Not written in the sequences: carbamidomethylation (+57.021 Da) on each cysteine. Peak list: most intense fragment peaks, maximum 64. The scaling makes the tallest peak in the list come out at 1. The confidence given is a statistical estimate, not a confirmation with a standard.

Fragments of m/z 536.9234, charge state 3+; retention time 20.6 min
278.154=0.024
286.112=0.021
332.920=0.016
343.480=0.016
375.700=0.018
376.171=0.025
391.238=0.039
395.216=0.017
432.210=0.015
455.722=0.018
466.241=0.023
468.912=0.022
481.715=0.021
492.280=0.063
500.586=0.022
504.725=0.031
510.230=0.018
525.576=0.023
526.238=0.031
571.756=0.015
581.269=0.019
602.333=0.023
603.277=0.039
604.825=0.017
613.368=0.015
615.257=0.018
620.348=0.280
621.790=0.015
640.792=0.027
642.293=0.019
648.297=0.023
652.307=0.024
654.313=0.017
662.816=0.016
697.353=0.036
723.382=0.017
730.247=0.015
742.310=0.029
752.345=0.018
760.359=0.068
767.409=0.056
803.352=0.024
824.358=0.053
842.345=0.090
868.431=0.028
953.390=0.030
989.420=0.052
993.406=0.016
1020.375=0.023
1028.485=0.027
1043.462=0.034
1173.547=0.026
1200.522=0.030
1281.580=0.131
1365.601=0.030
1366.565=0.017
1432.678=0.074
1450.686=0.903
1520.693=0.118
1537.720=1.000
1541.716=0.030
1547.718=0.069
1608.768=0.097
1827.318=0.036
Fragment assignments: y2 = 278.15; y6-NH3++ = 375.70; y3 = 391.24; b5 = 466.24; y4 = 492.28; b6 = 581.27; y5-H2O = 602.33; y5 = 620.35; y10++ = 640.79; y13-H2O++ = 760.36; y6 = 767.41; b8 = 842.35; b9 = 989.42; y8 = 1028.49; b11-H2O = 1200.52; y12-H2O = 1432.68; y12 = 1450.69; y13-NH3 = 1520.69; y13 = 1537.72
Peptide call: ASGIHDCTFQTIMK (prob. 99%)
Modified residues: only the fixed ones; Calculated monoisotopic mass: 1607.7436 Da; Mass error: +3.0 ppm; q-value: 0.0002; From protein: Actin-1 (L914_14321, W2IIE4); Protein's organism: Phytophthora nicotianae; Peptide ends: one end was not made by the enzyme; Order taken from the database: G3-I4, C7-T8, M13-K14

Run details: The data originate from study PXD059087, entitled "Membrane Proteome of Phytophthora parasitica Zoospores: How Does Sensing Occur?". Sampled organism(s): Phytophthora nicotianae. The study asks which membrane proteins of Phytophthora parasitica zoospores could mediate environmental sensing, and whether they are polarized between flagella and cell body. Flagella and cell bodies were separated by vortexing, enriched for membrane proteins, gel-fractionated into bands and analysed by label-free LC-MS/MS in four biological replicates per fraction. Digestion: trypsin. Instrument: timsTOF Pro.